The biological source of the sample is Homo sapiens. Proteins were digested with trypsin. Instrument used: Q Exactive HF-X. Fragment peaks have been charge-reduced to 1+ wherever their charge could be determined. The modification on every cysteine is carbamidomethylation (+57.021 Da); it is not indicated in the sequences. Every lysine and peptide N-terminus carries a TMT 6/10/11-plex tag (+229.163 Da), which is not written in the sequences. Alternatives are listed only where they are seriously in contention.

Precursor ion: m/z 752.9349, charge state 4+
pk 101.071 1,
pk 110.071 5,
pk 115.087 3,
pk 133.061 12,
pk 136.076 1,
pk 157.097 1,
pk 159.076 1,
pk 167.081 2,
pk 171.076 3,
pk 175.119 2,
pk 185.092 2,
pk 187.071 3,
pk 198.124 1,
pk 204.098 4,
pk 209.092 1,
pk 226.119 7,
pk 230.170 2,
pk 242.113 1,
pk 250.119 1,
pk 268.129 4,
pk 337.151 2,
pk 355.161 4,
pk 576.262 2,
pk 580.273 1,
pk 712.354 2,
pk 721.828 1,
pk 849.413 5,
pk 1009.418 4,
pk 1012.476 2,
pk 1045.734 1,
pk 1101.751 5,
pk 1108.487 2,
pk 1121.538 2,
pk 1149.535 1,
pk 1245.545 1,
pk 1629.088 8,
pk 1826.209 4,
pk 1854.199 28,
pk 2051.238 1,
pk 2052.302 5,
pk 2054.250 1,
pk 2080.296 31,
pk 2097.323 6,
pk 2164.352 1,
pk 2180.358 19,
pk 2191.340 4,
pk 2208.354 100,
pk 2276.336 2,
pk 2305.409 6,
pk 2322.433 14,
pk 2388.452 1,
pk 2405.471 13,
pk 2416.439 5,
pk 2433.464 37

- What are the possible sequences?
  TKKPKEPQPEQPQPSTSAN
Probability: 0.99
Could also be: n/a

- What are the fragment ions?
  {"imm. Q": 101.071, "y1": 133.061, "internal-PS-CO": 157.097, "internal-SA": 159.076, "internal-PS-H2O": 167.081, "internal-PS": 185.092, "y2-NH3": 187.071, "internal-PQ-CO": 198.124, "y2": 204.098, "internal-PQ": 226.119, "whole tag": 230.170, "internal-EPQ-H2O": 337.151, "internal-EPQ": 355.161, "y6": 576.262, "internal-PQPEQ": 580.273, "b3": 1045.734, "b6": 1629.088, "a8": 1826.209, "b8": 1854.199, "a10": 2052.302, "b10": 2080.296, "a11": 2180.358, "b11-NH3": 2191.340, "b11": 2208.354, "b12": 2305.409, "a13": 2405.471, "b13-NH3": 2416.439, "b13": 2433.464}

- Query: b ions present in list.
  b3, b6, b8, b10, b11, b12 and b13.

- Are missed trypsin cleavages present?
  The enzyme failed to cut after K2 and K5, giving a count of 2.